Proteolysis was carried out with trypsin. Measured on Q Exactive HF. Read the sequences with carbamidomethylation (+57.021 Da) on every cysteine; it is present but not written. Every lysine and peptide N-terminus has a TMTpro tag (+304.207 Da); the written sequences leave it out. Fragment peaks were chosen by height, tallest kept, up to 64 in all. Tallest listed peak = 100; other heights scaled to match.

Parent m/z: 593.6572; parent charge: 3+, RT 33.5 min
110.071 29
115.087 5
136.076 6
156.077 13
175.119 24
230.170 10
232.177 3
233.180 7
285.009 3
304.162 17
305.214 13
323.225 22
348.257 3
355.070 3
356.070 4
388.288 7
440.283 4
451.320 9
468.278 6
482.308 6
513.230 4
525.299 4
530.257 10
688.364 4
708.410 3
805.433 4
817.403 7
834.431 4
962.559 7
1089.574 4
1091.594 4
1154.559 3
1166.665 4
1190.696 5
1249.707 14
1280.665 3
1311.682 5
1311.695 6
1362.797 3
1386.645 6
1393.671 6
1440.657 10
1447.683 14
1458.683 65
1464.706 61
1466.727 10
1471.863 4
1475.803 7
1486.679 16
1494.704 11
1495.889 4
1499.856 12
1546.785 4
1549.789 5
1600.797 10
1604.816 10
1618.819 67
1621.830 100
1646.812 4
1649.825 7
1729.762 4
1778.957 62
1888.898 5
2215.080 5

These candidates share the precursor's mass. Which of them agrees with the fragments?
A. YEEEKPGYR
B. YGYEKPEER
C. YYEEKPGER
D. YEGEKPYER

B, which is YGYEKPEER.

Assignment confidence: 0.99
Annotated peaks: 1778.957: p, 175.119: y_1, 304.162: y_2, 1249.707: b_5, 305.214: whole tag, 530.257: y_4, 962.559: y_5, 817.403: b_4, 1475.803: b_7, 136.076: Y immonium, 468.278: b_1, 1311.682: y_8, 440.283: a_1, 525.299: b_2, 513.230: y_4-NH3, 1091.594: y_6, 688.364: b_3